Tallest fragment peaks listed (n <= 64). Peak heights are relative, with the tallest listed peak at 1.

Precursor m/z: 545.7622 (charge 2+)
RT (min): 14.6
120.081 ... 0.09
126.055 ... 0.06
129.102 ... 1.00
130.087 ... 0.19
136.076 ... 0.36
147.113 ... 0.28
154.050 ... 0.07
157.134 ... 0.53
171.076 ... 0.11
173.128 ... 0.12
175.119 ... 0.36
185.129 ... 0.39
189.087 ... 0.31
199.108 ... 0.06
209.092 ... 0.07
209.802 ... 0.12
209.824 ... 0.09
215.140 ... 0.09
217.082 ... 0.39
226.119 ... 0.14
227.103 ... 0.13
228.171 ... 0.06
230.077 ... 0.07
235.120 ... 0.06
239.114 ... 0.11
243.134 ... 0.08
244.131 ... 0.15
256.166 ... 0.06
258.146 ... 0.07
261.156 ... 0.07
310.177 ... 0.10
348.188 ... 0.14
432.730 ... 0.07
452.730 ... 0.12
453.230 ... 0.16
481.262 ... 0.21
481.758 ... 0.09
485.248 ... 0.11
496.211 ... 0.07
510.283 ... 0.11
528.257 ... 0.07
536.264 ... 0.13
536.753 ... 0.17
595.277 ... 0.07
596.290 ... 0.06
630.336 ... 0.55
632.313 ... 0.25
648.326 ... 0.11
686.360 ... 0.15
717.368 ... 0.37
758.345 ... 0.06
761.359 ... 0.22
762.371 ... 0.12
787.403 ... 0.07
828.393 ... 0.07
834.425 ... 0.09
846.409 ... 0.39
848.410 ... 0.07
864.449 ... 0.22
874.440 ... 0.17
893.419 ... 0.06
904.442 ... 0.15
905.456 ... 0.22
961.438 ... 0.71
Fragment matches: 147.113 = y1; 348.188 = y3; 485.248 = y4; 632.313 = y5; 761.359 = y6; 874.440 = y7; 217.082 = b2; 129.102 = y1-H2O; 130.087 = y1-NH3; 189.087 = a2; 536.753 = p-H2O++; 120.081 = imm. F
Plausible peptides:
1. SELEFHNSK: highly likely
Modified residues: none
Chemical formula: C47H71N13O17
Backbone bonds with an ion: 6 of 8
Neutral mass: 1089.510 Da
Specificity: one end was not made by the enzyme
Order not shown by the fragments: S1-E2, N7-S8

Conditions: The biological source of the sample is Homo sapiens. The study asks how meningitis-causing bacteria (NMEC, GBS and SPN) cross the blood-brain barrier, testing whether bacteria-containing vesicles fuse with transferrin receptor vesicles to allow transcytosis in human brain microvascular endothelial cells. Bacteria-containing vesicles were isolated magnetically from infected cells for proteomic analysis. The digest was prepared with trypsin. Spectra from Q Exactive HF, fragmentation method HCD.